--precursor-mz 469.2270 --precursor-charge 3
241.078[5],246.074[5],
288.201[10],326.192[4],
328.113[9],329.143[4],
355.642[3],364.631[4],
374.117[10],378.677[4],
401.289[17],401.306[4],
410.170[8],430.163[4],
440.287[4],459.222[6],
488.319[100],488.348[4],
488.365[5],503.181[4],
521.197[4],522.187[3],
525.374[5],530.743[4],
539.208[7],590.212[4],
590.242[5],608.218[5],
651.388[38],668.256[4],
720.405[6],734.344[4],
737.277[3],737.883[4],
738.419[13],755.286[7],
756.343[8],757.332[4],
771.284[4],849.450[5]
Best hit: FFDEESYSLLR
Reliability: near certain
Mods: none
Molecular formula: C65H92N14O21
Error: +2.1 ppm
Explained intensity: 68%
Precursor neutral mass: 1404.659 Da
Explained peaks: 288.201 = y2, 326.192 = y5^2, 374.117 = int DEE, 401.289 = y3, 410.170 = b3, 488.319 = y4, 521.197 = b4-18, 539.208 = b4, 651.388 = y5, 668.256 = b5, 720.405 = y6-18, 737.277 = b6-18, 738.419 = y6, 755.286 = b6, 849.450 = y7-18

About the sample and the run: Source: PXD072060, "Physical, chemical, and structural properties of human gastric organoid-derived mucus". The study's record names Homo sapiens and Sus scrofa domesticus. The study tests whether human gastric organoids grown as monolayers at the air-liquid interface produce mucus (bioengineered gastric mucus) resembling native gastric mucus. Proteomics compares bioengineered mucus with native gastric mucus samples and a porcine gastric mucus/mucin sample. The peptides come from proteins digested with trypsin. Mass spectrometer used: Bruker Daltonics timsTOF series.